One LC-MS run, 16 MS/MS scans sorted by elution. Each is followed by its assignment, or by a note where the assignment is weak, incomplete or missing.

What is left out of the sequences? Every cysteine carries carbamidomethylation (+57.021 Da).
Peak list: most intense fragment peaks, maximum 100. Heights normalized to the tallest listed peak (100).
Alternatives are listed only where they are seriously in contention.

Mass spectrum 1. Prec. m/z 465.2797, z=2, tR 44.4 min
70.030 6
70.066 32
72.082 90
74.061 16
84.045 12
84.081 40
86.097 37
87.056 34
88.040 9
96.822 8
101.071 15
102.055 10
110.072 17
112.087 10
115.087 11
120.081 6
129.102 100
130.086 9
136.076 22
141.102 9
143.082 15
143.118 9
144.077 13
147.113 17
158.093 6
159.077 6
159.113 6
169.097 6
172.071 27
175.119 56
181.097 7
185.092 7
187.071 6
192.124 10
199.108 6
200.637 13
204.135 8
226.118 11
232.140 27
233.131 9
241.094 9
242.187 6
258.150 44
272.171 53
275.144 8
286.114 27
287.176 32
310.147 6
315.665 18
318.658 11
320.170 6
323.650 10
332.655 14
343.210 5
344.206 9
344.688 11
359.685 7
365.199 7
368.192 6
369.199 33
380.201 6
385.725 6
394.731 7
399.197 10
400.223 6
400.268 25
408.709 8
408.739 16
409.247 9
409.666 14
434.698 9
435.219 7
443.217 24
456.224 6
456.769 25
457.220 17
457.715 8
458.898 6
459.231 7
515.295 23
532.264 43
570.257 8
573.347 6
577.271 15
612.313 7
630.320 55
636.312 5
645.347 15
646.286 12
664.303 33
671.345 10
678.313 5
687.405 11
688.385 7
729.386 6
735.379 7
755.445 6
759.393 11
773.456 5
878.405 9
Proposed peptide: no confident match

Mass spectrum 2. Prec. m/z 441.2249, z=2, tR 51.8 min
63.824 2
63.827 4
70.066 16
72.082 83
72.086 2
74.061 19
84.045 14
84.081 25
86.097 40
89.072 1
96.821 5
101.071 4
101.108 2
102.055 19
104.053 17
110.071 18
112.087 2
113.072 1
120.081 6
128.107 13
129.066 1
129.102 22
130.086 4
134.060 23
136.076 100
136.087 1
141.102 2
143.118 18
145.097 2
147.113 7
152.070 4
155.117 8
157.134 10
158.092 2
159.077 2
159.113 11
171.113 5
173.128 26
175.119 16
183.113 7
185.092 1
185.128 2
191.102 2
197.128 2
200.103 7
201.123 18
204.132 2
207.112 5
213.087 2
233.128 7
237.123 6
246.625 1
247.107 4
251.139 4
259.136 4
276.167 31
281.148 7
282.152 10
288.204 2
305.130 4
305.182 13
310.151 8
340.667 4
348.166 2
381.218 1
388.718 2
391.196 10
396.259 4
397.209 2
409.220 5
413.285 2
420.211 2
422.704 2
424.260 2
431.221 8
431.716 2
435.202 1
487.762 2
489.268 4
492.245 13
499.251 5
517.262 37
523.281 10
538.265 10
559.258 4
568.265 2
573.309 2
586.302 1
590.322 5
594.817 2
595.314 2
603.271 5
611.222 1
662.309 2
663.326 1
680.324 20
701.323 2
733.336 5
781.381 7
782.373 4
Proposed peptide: VTYPDGTK selected as M+1
Confidence: probable, 85%
Mods: none
Calculated mass: 879.4338 Da
Annotated peaks: immonium P 70.066; immonium V 72.082; immonium T 74.061; immonium K-NH3 84.081; immonium K 101.108; y1-H2O 129.102; y1-NH3 130.086; immonium Y 136.076; y1 147.113; GT internal 159.077; a2 173.128; b2-H2O 183.113; PD-CO internal 185.092; b2 201.123; PD internal 213.087; y5++ 259.136; y3 305.182; y6++ 340.667; y7++ 391.196; y4 420.211; prec-H2O++ 431.716; y5-H2O 499.251; y5 517.262; y6-H2O 662.309; y6 680.324; y7 781.381

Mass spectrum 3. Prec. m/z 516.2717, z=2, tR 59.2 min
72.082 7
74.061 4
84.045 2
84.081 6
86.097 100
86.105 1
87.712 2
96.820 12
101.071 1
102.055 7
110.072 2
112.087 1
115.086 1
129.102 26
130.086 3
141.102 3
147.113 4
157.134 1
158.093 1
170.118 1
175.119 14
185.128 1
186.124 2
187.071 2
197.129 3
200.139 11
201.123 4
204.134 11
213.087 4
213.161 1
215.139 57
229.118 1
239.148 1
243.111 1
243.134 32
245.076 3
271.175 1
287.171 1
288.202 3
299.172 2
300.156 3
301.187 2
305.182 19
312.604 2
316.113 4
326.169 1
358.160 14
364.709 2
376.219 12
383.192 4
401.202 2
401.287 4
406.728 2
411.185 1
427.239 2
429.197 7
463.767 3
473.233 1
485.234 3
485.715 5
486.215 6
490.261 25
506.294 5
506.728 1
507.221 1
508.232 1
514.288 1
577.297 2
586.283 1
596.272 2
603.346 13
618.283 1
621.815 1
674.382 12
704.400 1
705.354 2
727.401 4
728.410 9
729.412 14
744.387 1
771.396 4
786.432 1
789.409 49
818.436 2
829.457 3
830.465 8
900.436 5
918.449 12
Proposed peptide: none found

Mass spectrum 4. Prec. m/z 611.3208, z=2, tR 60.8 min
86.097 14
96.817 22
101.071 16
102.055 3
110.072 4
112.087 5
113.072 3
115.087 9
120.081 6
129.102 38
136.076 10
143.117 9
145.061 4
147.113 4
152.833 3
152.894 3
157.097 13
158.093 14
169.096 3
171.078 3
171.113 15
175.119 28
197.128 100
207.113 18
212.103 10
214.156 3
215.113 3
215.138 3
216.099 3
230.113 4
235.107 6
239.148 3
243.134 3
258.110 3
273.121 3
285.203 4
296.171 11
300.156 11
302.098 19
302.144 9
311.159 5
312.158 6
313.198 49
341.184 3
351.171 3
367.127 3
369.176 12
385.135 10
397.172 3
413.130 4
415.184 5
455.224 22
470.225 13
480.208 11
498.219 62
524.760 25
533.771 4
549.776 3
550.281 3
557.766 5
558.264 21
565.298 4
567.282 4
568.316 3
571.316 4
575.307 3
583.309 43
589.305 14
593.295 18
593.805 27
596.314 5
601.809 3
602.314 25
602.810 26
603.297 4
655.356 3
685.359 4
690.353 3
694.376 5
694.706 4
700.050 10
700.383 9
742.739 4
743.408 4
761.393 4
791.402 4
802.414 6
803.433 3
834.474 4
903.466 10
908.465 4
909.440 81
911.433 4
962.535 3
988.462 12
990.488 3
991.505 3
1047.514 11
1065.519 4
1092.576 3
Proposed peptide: none found

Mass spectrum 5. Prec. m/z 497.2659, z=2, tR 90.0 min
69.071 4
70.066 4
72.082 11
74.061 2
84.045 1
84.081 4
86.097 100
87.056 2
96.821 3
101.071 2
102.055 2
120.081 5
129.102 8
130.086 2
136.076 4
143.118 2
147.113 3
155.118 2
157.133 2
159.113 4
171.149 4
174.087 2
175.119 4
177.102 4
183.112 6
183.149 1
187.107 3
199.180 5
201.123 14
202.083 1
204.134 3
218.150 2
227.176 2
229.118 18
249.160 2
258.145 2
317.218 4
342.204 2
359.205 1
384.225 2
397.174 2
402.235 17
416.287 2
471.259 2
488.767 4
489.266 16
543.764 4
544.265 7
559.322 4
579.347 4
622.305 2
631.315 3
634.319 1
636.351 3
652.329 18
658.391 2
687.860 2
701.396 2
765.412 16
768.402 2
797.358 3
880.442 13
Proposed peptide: no peptide assigned

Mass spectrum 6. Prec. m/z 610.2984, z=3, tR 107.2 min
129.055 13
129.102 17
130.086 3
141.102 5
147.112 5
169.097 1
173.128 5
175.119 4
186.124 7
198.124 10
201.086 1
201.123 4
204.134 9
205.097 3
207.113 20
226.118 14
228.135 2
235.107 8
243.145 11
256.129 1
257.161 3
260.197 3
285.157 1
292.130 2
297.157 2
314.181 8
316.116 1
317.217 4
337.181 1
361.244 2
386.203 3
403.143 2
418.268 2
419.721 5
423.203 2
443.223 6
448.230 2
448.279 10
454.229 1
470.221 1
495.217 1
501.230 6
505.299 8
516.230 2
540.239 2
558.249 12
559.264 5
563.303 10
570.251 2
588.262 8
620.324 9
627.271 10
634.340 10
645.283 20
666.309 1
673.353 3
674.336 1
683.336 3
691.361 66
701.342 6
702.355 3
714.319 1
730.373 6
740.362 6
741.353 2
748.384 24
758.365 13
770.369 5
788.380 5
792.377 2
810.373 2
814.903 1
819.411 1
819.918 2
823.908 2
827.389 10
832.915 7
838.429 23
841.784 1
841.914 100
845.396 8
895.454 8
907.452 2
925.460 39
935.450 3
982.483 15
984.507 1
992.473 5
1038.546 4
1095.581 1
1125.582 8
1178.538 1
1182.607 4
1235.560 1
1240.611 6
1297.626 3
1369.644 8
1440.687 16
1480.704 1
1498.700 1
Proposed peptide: no reliable match

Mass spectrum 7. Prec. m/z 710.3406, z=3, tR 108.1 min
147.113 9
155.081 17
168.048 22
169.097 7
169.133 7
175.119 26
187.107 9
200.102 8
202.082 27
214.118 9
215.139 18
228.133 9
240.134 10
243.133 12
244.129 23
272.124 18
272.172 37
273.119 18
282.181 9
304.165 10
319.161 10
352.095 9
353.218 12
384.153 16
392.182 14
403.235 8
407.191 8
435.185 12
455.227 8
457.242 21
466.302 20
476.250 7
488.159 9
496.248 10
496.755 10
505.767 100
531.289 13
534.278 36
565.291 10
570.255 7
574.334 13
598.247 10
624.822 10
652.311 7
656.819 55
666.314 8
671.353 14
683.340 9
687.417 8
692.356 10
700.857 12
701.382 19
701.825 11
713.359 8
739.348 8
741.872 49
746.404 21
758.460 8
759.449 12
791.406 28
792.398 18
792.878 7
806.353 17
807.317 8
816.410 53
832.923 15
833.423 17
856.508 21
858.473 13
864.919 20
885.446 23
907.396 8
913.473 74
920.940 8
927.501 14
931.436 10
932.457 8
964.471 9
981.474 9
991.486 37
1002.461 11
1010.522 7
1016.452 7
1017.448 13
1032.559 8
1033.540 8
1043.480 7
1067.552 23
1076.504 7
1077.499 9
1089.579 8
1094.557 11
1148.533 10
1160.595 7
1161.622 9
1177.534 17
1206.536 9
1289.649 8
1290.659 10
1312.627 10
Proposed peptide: SNAQM(ox)VGLPSHPELAM(ox)GTTR
Confidence: confident, 98%
Mods: oxidation on M5 and oxidation on M16
Calculated mass: 2128.0041 Da
Annotated peaks: y1 175.119; b2 202.082; b3 273.119; b4-NH3 384.153; y9++ 496.248; y12-CH4SO++ 624.822; y6 652.311; y12++ 656.819; y13++ 713.359; y14++ 741.872; y15++ 791.406; y16-CH4SO++ 832.923; y16-CH4SO++ M+1 833.423; y16++ 864.919; y18++ 964.471; y9 991.486; y12 1312.627

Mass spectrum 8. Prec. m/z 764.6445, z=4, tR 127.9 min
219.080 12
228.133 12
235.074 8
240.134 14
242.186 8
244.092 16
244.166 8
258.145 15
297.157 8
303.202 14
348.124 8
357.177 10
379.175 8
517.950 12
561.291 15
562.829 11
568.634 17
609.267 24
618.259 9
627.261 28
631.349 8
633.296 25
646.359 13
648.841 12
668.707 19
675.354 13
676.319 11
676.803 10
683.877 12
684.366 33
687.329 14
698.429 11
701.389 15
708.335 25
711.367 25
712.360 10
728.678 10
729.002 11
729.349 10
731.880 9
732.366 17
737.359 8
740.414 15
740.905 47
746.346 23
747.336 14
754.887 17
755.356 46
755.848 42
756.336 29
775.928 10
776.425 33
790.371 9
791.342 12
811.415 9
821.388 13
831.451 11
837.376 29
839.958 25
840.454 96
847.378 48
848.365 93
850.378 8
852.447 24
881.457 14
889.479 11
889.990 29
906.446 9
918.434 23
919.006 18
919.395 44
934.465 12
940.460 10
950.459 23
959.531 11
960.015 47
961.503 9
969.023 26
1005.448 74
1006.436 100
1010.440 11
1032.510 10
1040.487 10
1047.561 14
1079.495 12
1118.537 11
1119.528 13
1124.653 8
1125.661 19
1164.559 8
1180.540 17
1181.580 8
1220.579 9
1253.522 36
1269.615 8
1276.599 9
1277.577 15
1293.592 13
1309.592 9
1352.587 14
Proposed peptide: unassigned
A peptide near this m/z would explain some peaks: IKEQAKPIADSNAIAQVGTISAGNDEEVGK/4 at m/z 764.15, with b2 242.186; y3 303.202; y5 561.291; y6 676.319; y8 847.378; y10 1005.448; y11 1118.537; y13 1276.599

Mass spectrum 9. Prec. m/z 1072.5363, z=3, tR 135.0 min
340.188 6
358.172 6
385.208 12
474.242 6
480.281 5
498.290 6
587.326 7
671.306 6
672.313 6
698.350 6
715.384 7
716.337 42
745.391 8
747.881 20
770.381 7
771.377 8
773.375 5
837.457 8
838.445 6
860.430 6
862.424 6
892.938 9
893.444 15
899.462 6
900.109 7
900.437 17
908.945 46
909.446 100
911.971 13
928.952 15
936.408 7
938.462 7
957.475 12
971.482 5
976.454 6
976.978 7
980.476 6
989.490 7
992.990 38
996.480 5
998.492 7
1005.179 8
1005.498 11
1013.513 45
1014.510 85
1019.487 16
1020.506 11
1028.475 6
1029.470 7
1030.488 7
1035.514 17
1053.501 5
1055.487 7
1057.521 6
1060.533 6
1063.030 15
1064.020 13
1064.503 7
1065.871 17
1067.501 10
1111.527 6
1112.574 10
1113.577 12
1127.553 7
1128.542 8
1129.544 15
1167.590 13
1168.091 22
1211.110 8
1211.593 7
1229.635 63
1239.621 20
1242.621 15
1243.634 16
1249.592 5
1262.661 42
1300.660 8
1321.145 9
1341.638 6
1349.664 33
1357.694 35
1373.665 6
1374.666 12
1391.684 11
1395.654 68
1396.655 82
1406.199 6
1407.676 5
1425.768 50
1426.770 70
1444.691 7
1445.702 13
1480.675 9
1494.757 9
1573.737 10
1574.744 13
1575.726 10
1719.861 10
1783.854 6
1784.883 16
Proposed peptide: no peptide assigned

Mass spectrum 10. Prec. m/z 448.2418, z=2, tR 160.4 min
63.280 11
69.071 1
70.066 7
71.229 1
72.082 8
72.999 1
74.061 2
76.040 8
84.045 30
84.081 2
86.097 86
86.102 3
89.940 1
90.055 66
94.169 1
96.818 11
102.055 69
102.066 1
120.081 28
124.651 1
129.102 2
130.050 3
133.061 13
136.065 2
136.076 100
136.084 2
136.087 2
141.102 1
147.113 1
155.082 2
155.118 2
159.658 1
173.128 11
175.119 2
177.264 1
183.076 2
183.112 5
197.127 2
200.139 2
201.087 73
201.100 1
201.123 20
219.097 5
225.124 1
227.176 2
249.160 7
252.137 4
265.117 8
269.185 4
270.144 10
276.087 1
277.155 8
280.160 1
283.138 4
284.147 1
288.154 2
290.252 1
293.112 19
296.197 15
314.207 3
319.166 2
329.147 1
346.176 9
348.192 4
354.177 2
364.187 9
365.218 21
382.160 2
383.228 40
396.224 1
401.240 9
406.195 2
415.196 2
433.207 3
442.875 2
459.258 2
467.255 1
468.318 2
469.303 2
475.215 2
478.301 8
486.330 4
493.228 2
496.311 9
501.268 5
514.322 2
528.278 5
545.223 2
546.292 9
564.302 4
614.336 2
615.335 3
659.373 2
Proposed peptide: LSISLYEA
Confidence: likely, 80%
Annotated peaks: immonium E-H2O 84.045; immonium L/I 86.097; y1 90.055; immonium E 102.055; immonium Y 136.076; a2 173.128; b2-H2O 183.112; y2-H2O 201.087; b2 201.123; y2 219.097; LY-CO internal 249.160; YE-CO internal 265.117; SIS-H2O internal 270.144; LY internal 277.155; SIS internal 288.154; YE internal 293.112; b3-H2O 296.197; b3 314.207; SLY-H2O internal 346.176; SLY internal 364.187; y3 382.160; b4-H2O 383.228; b4 401.240; LYE internal 406.195; a5 486.330; SLYE internal 493.228; b5-H2O 496.311; b5 514.322; b6-H2O 659.373

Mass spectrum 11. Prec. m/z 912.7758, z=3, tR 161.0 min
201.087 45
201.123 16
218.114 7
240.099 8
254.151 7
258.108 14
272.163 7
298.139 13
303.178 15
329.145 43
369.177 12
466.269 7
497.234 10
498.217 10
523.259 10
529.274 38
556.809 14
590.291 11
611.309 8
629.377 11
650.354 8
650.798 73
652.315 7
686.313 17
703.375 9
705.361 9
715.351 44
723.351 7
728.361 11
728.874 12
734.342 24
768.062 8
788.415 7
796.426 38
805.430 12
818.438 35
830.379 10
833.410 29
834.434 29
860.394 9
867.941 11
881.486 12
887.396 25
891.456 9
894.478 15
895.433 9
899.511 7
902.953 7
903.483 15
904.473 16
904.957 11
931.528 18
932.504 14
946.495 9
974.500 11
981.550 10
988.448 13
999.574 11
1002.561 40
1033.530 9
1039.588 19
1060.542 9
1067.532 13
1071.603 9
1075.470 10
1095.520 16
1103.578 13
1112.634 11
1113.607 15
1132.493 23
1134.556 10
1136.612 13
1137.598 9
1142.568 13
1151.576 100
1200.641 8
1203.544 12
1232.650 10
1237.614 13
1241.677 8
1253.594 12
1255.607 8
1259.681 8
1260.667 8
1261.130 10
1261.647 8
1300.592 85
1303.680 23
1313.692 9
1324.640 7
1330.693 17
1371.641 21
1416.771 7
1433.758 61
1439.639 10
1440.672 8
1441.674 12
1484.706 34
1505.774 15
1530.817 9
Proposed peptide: unknown

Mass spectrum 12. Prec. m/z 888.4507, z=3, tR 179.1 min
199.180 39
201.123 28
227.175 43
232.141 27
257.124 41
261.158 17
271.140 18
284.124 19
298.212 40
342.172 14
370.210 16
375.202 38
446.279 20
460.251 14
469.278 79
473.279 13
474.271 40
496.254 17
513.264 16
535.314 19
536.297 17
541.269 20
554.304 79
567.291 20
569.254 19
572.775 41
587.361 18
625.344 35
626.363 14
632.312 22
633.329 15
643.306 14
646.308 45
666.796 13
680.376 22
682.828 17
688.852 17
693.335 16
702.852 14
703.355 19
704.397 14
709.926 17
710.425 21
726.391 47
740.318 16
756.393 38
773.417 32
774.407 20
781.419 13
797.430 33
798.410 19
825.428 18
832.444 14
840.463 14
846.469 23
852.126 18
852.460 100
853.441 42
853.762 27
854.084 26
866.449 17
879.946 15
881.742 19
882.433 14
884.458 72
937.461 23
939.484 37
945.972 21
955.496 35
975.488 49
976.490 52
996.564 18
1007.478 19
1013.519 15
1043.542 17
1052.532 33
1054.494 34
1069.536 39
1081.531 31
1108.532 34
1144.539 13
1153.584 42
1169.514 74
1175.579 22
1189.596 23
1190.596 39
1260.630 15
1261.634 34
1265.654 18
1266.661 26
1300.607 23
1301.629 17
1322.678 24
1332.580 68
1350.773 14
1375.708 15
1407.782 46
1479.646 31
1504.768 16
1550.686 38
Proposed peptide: no peptide assigned

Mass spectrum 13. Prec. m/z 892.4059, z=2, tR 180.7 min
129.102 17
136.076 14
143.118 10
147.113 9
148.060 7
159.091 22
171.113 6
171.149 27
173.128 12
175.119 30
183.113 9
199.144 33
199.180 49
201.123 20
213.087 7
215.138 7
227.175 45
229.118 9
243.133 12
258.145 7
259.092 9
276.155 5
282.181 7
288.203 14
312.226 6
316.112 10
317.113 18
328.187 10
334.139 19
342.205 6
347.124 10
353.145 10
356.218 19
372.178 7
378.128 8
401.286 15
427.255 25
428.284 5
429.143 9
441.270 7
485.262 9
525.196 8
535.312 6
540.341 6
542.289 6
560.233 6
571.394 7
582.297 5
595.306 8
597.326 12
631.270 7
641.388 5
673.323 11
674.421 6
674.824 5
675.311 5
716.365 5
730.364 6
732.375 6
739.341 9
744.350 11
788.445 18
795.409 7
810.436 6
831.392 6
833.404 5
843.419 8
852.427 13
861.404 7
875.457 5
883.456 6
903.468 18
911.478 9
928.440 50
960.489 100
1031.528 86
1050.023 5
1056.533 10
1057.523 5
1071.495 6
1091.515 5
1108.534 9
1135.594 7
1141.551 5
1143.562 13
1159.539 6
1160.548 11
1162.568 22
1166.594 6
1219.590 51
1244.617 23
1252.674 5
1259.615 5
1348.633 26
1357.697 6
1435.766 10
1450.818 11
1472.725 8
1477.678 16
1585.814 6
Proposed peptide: no confident match
A peptide near this m/z would explain some peaks: VVLDITSKPPGTIEWE/2 at m/z 892.48, with y1 148.060; b2 199.144; b3 312.226; y2 334.139; b4 427.255; b5 540.341; b6 641.388; y7 831.392; y8 928.440; y9 1056.533; y10 1143.562; y11 1244.617; y12 1357.697; b14 1450.818; y13 1472.725; y14 1585.814

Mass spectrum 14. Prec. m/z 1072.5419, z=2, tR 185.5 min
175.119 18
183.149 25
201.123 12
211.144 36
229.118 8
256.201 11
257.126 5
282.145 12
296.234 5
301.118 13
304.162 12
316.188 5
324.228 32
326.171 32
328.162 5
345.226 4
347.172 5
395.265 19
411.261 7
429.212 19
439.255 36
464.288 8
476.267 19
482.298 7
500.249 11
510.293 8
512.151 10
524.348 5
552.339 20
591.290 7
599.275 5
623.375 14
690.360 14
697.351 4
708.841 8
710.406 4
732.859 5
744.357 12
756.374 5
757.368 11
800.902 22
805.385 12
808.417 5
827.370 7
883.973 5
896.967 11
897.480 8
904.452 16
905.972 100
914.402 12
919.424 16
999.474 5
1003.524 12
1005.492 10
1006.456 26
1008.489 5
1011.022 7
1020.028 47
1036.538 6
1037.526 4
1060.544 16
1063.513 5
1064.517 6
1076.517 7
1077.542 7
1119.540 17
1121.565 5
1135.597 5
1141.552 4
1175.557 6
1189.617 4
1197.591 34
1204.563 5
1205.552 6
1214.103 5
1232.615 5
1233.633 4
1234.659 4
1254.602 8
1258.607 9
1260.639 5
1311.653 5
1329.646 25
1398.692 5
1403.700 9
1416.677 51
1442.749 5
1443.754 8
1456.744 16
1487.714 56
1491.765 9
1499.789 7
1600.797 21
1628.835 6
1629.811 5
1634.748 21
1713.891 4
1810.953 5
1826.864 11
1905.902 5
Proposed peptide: no reliable match

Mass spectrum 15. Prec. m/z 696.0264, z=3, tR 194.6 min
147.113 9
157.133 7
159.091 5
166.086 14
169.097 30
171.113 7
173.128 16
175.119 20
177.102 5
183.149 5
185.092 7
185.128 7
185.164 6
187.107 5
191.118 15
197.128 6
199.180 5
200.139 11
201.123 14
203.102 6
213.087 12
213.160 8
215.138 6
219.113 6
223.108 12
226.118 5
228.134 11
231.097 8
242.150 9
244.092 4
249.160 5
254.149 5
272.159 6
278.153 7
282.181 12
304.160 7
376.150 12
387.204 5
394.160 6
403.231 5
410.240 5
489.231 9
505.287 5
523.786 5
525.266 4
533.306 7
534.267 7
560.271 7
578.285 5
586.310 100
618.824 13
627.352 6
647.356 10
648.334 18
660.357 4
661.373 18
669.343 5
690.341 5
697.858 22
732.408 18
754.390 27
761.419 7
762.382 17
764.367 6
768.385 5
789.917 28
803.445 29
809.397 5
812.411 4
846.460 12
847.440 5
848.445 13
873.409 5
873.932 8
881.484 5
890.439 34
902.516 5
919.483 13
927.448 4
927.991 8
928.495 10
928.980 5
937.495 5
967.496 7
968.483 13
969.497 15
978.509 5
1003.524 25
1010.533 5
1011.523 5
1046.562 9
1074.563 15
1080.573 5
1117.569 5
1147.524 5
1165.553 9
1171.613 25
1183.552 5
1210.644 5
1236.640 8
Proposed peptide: no peptide assigned

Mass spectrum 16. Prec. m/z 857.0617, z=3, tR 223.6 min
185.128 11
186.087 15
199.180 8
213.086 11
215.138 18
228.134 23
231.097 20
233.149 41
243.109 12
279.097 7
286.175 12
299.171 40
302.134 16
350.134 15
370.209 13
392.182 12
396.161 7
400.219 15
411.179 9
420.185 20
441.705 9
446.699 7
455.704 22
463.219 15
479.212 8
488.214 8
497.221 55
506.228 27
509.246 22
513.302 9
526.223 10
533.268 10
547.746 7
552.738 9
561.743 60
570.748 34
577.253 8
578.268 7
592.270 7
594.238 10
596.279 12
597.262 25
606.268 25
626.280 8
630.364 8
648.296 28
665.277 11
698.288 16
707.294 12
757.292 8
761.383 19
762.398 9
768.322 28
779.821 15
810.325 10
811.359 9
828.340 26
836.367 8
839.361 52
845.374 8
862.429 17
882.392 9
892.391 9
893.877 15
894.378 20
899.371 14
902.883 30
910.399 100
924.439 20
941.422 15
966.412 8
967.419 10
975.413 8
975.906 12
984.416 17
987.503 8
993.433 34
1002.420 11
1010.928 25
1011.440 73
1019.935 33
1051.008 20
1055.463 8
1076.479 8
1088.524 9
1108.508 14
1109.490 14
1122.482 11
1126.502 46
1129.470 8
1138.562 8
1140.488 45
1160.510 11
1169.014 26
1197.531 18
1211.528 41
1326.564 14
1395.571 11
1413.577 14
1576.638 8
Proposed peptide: no reliable match

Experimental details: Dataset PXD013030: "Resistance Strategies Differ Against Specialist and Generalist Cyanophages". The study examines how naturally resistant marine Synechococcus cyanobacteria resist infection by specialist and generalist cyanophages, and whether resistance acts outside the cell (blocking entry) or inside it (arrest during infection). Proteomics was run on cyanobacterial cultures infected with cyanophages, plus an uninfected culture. The sample: organism: Synechococcus; treatment: uninfected. The digestion used trypsin. The spectra come from Q Exactive, and fragmentation was by HCD.